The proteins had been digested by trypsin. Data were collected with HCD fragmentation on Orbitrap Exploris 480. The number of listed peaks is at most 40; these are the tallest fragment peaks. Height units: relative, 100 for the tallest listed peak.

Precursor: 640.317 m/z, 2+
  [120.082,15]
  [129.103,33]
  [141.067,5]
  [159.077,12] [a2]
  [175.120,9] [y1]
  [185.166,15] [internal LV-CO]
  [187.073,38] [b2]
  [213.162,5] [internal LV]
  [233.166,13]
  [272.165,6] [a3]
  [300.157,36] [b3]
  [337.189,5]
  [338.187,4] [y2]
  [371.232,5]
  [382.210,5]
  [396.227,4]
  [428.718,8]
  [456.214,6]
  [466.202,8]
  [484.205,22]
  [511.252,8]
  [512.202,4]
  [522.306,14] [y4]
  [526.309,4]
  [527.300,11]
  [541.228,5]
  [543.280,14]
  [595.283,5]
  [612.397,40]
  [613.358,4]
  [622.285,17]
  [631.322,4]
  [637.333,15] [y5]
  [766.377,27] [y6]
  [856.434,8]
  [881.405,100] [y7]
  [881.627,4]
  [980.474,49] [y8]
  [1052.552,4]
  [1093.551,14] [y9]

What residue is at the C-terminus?
That is arginine (R).

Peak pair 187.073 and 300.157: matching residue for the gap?
Measured gap 113.084 versus residue mass 113.084: a match to leucine or isoleucine (L/I).

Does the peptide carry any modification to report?
None to report.

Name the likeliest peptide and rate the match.
1. GELVDEDALYR | high

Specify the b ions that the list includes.
b2 and b3.

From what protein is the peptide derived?
D-3-phosphoglycerate dehydrogenase (SAMN02745219_01654, A0A1M6G6Z9, Desulfofundulus thermosubterraneus), residues 264 to 274.

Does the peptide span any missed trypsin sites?
The peptide contains none.

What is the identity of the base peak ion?
The peak at m/z 881.405 is assigned to y7, which represents the last 7 residues (DEDALYR), charge 1+.